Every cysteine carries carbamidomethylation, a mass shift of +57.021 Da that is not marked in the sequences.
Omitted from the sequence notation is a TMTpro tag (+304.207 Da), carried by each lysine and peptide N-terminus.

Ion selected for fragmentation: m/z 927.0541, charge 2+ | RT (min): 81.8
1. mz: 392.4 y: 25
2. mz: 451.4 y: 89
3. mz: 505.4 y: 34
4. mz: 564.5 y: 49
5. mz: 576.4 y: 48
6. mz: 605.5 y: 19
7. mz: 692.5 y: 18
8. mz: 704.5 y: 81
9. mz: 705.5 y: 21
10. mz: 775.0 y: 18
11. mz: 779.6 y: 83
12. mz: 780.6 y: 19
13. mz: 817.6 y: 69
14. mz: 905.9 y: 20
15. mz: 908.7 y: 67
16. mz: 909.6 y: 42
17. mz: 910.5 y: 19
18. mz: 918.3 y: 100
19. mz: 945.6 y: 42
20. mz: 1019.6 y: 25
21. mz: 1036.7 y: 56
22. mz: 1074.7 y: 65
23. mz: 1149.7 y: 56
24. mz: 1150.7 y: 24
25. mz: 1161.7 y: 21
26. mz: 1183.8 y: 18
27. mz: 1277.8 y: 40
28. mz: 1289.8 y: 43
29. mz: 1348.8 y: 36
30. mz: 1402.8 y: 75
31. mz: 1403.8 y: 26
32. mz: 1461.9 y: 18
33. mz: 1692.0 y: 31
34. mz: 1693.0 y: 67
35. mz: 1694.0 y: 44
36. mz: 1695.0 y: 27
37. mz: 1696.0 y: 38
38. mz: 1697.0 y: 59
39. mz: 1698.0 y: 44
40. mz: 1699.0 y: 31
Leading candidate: SLAQLQESQLK (confident)
Modifications: only the fixed ones
Molecular formula: C69[13C]14H143N17[15N]4O25
Precursor error: +1.2 ppm
Share of listed intensity explained: 75%
Backbone bonds with an ion: 10 of 10
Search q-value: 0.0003
Protein match: Golgin subfamily A member 4 (Golga4, Q5U4E6)
Residues the ladder does not order: none
Interpreted peaks:
451.4,y1
564.5,y2
692.5,y3
779.6,y4
908.7,y5
1036.7,y6
1149.7,y7
1277.8,y8
1348.8,y9
1461.9,y10
392.4,b1
505.4,b2
576.4,b3
704.5,b4
817.6,b5
945.6,b6
1074.7,b7
1161.7,b8
1289.8,b9
1402.8,b10
1019.6,y6-NH3
918.3,precursor-H2O++
705.5,b4 iso1
780.6,y4 iso1
909.6,y5 iso1
1150.7,y7 iso1
1403.8,b10 iso1

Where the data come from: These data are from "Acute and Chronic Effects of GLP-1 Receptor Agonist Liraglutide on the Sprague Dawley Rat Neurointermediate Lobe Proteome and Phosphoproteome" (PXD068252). Taxon: Rattus norvegicus. Cleaved with trypsin. The mass spectrometer used was Orbitrap Fusion Lumos, with CID as the fragmentation method. Fragments were measured at unit resolution, so match them within 0.5 m/z.